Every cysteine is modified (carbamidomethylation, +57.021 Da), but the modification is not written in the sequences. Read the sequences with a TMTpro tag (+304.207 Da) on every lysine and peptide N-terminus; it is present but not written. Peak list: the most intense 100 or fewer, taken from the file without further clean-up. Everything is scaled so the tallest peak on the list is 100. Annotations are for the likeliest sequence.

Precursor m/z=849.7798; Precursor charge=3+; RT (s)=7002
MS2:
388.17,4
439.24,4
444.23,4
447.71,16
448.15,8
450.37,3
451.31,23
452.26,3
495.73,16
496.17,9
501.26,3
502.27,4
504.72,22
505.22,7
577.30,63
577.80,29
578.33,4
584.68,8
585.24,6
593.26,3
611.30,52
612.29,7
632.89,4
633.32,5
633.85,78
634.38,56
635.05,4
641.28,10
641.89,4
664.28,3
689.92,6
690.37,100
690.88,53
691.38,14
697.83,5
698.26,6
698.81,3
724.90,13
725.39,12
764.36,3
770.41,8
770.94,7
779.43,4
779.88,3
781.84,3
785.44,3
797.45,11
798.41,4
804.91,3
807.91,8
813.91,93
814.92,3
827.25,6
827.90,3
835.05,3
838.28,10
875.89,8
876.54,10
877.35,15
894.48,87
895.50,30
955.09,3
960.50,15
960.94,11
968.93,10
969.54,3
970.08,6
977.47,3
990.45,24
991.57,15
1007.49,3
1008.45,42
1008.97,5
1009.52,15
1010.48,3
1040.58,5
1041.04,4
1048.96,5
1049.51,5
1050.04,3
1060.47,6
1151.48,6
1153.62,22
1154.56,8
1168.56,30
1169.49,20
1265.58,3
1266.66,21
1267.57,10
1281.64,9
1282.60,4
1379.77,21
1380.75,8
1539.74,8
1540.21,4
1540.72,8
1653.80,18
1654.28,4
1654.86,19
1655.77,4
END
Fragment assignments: 447.71 (y4^2) | 451.31 (y1) | 452.26 (y1 iso1) | 495.73 (b6^2 or y5-H2O^2) | 504.72 (y5^2) | 577.30 (b7^2) | 584.68 (y6^2) | 611.30 (y2) | 612.29 (y2 iso1) | 633.85 (b8^2) | 641.28 (y7^2) | 690.37 (b9^2) | 697.83 (y8^2) | 764.36 (b4) | 797.45 (y3) | 798.41 (y3 iso1) | 875.89 (b12^2) | 877.35 (b5) | 894.48 (y4) | 895.50 (y4 iso1) | 968.93 (b13^2) | 990.45 (b6 or y5-H2O) | 1008.45 (y5) | 1048.96 (b14^2) | 1151.48 (y6-NH3) | 1153.62 (b7) | 1154.56 (b7 iso1) | 1168.56 (y6) | 1169.49 (y6 iso1) | 1266.66 (b8) | 1267.57 (b8 iso1) | 1281.64 (y7) | 1282.60 (y7 iso1) | 1379.77 (b9) | 1380.75 (b9 iso1) | 1539.74 (b10) | 1653.80 (b11)
Suggested sequence: SEENILYLLCNPWCK 99%
Theoretical neutral mass: 2546.3158 Da; Explained intensity: 59%; Backbone bonds with an ion: 10 of 14; Measured neutral mass: 2546.318 Da; Residues whose order the peaks leave open: S1-N4, L6-Y7

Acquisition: The sample was obtained from Macaca mulatta. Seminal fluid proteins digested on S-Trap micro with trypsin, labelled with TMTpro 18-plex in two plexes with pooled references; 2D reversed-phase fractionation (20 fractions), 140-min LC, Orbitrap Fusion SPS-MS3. The sample: run type: fraction series; material: seminal fluid; mixed conditions: pre-THC, moderate THC, heavy THC and post-discontinuation samples plus pooled reference. The sample was digested using trypsin. Instrument used: Orbitrap Fusion. The fragment scans are low resolution (about ±0.5 m/z).